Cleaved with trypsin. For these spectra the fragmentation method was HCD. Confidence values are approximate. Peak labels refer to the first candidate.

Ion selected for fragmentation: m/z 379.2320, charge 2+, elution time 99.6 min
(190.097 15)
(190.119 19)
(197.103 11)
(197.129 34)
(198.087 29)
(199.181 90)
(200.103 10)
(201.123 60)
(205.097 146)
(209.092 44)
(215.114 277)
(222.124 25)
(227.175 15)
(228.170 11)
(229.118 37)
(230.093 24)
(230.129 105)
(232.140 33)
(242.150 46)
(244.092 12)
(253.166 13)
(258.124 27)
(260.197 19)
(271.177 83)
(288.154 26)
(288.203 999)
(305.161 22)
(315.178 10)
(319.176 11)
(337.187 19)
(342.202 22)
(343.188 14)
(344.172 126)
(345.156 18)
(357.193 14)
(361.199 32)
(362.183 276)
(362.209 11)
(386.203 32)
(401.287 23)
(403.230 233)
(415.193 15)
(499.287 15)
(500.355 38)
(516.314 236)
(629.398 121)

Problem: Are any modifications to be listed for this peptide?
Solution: No, none to report.

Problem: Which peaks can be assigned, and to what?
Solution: LL-CO internal (199.181); LD-CO internal (201.123); LL internal (227.175); LD internal (229.118); b3 (242.150); y2-NH3 (271.177); y2 (288.203); LLD internal (342.202); y3-NH3 (386.203); y3 (403.230); y4-NH3 (499.287); y4 (516.314); y5 (629.398)

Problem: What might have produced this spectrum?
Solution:
1. GALLDLR (95%)

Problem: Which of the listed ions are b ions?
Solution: b3.

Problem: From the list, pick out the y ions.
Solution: y2, y3, y4 and y5.

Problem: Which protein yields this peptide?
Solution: Cyclase family protein (CT2269, Q8KA98), residues 76 to 82.

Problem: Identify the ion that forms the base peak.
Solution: The signal at m/z 288.203 is annotated y2: the last 2 residues (LR), charge 1+.